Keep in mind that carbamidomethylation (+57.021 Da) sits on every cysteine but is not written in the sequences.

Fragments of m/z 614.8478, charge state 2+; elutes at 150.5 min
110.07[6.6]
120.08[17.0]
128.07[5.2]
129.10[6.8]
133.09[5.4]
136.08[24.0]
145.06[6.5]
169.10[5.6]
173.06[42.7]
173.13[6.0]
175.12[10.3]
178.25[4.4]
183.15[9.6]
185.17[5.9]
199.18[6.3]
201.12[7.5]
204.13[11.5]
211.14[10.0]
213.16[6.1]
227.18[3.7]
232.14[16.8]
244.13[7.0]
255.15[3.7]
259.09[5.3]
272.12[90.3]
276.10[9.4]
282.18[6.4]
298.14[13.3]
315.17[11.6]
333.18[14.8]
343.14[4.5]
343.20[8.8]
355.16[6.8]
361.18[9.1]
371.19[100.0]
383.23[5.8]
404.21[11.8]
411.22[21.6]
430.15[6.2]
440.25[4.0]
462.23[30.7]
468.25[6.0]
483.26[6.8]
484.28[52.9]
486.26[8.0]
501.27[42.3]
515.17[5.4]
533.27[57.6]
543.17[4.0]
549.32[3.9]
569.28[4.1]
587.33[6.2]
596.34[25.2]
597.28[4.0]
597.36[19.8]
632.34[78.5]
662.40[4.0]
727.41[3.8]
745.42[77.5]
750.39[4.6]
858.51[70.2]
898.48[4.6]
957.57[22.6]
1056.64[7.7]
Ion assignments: y1 175.12, y2 232.14, y3 361.18, y4 462.23, y5 533.27, y6 632.34, y7 745.42, y8 858.51, y9 957.57, y10 1056.64, b1 173.06, b2 272.12, b3 371.19, b4 484.28, b5 597.36, y7-H2O 727.41, a1 145.06, a2 244.13, a3 343.20, int(VL-CO) 185.17, int(LL-CO) 199.18, int(VL) 213.16, int(LL) 227.18
Candidate: (carb)-EVVLLVATEGR
How sure: 0.90
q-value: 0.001
Source protein: Aggrecan core protein (ACAN, P16112)
Position in protein: 83-93
Order taken from the database: none

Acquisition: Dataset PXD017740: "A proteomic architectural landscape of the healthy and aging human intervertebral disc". The sample was taken from Homo sapiens. Spatial proteomics of human lumbar intervertebral discs from a young and an aged cadaver, sampling 11 locations (outer and inner annulus fibrosus, nucleus pulposus and transition zone) across three disc levels to build a reference proteome and describe age-related changes. Conditions of this sample: material: intervertebral disc; extract: 4M guanidine hydrochloride extract, tryptic peptides; fraction: high pH reversed-phase fraction 2. Digestion protease: trypsin. The instrument in this experiment was Orbitrap Fusion Lumos; ions were fragmented by HCD.